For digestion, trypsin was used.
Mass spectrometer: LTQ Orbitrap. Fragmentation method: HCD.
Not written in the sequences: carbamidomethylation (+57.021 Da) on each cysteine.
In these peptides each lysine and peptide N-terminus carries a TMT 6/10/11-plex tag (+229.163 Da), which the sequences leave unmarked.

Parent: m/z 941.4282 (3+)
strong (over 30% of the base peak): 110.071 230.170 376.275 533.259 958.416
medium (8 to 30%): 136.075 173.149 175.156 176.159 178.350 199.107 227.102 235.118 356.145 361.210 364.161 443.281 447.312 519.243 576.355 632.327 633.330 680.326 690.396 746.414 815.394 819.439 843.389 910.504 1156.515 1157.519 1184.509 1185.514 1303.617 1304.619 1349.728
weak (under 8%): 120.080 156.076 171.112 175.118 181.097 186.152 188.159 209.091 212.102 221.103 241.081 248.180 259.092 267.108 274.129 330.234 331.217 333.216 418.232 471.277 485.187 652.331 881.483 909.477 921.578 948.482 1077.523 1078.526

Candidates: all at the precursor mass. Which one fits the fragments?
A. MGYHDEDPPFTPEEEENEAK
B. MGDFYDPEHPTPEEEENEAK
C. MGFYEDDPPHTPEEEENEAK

Candidate B, MGDFYDPEHPTPEEEENEAK. Ion matches (b and y): 10 for A, 15 for B and 11 for C.

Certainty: 99%
Peaks accounted for:
110.071 immonium H
120.080 immonium F
136.075 immonium Y
171.112 int PT-CO
181.097 int PT-H2O
199.107 int PT
209.091 int PE-H2O
227.102 int PE
230.170 tag ion
235.118 int HP
241.081 int EE-H2O
259.092 int EE
267.108 int EH
333.216 a1
356.145 int PEE
361.210 b1
364.161 int PEH
376.275 y1
418.232 b2
447.312 y2
485.187 int PEEE
533.259 b3
576.355 y3
652.331 a4
680.326 b4
690.396 y4
815.394 a5
819.439 y5
843.389 b5
948.482 y6
958.416 b6
1077.523 y7
1078.526 y7 isotope
1156.515 a8
1157.519 a8 isotope
1184.509 b8
1185.514 b8 isotope
1303.617 y9
1304.619 y9 isotope